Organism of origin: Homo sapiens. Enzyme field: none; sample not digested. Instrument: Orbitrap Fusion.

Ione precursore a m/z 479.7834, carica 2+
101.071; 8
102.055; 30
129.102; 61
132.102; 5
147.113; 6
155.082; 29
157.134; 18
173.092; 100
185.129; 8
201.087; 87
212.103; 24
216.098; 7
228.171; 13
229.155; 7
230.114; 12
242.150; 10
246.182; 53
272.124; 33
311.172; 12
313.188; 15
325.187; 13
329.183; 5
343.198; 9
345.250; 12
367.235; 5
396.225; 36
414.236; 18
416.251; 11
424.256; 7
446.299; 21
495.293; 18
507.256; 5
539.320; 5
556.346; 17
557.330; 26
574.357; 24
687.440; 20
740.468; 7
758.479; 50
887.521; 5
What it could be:
#1 AEAIQTVKV (confidence 99%)
Modified residues: none
Formula: C42H75N11O14
Calculated mass: 957.5495 Da
Share of listed intensity explained: 77%
Bonds covered: 7 of 8
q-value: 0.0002
Protein's organism: Homo sapiens
Observed mass: 957.552 Da
Order not fixed by the main ion series: K8-V9
Matched peaks:
101.071; 8 "Imm-Q"
102.055; 30 "Imm-E"
129.102; 61 "?"
132.102; 5 "?"
147.113; 6 "?"
155.082; 29 "?"
157.134; 18 "int(AI-CO)"
173.092; 100 "a2+"
185.129; 8 "int(AI)"
201.087; 87 "b2+"
212.103; 24 "int(QT-H2O)"
216.098; 7 "?"
228.171; 13 "y2-H2O+"
229.155; 7 "y2-NH3+"
230.114; 12 "int(QT)"
242.150; 10 "int(IQ)"
246.182; 53 "y2+"
272.124; 33 "b3+"
311.172; 12 "int(QTV-H2O)"
313.188; 15 "int(AIQ)"
325.187; 13 "int(IQT-H2O)"
329.183; 5 "int(QTV)"
343.198; 9 "int(IQT)"
345.250; 12 "y3+"
367.235; 5 "?"
396.225; 36 "?"
414.236; 18 "int(AIQT)"
416.251; 11 "?"
424.256; 7 "?"
446.299; 21 "y4+"
495.293; 18 "?"
507.256; 5 "?"
539.320; 5 "?"
556.346; 17 "y5-H2O+"
557.330; 26 "y5-NH3+"
574.357; 24 "y5+"
687.440; 20 "y6+"
740.468; 7 "y7-H2O+"
758.479; 50 "y7+"
887.521; 5 "y8+"